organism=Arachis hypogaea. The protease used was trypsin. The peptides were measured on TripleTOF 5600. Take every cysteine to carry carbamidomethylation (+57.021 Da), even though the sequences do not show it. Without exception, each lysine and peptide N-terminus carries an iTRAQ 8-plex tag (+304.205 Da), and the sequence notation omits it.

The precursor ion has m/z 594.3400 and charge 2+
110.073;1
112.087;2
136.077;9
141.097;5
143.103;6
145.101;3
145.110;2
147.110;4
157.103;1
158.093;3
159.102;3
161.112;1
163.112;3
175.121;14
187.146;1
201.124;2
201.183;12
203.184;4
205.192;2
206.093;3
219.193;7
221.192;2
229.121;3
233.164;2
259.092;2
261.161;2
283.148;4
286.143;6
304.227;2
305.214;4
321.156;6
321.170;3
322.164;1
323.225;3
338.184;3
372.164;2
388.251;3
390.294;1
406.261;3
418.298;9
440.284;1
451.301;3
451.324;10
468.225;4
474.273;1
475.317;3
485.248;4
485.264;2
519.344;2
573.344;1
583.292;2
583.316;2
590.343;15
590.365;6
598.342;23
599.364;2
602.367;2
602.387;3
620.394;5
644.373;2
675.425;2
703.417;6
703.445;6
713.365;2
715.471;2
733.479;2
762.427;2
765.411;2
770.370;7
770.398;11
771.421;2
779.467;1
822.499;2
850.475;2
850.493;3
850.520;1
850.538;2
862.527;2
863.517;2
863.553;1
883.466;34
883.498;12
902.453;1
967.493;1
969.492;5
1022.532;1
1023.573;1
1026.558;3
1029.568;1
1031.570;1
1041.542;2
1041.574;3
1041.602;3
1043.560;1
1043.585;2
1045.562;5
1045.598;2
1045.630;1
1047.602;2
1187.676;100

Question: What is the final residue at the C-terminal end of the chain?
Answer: Arginine, symbol R.

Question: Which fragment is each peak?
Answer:
mz,ion
175.121,y1+ +R
338.184,y2+ +Y
485.248,y3+ +F
598.342,y4+ +L
713.365,y5+ +D
770.370,y6+ +G
418.298,b1+ +L
475.317,b2+ +G
590.343,b3+ +D
703.417,b4+ +L
850.493,b5+ +F
158.093,y1-NH3+
321.156,y2-NH3+
468.225,y3-NH3+
390.294,a1+
822.499,a5+
1187.676,precursor+
112.087,imm(R-NH3)
136.077,imm(Y)
305.214,cleaved tag

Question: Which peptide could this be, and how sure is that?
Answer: LGDLFYR
Chance of being right: 95%

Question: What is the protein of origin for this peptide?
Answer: V-type proton ATPase catalytic subunit A (Ahy_A04g021649, A0A445DLJ6), residues 662 to 668; number of other genes with the same peptide: 3.